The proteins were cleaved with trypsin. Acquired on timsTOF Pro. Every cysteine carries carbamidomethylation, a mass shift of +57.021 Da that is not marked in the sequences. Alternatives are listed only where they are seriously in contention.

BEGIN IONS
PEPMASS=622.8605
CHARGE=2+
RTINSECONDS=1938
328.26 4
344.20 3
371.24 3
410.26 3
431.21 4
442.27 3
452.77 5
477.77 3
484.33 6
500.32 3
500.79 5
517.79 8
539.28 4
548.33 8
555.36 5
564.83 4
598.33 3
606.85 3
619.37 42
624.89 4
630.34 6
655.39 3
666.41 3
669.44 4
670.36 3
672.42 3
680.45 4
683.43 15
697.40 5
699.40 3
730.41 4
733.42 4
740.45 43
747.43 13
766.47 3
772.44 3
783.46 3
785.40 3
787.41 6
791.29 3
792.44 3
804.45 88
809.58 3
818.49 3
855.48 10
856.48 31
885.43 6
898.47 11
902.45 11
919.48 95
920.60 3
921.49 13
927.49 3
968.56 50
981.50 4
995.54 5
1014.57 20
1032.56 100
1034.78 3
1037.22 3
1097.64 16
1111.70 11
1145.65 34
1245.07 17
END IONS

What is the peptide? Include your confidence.
VLLDGQALM(+15.99)LR [99%]

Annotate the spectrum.
1032.56: y9+; 919.48: y8+; 804.45: y7+; 968.56: y9-CH4SO+; 740.45: y7-CH4SO+; 619.37: y5+; 1145.65: y10+; 683.43: y6-CH4SO+; 747.43: y6+; 902.45: y8-NH3+; 855.48: y8-CH4SO+; 548.33: y4+; 787.41: y7-NH3+; 371.24: y3-CH4SO+

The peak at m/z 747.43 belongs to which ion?
The ion observed at m/z 747.43 is y6+. It represents the last 6 residues (QALMLR), charge 1+.

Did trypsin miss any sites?
No.

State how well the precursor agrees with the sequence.
We calculate m/z 622.8552, so the error is +8.5 ppm.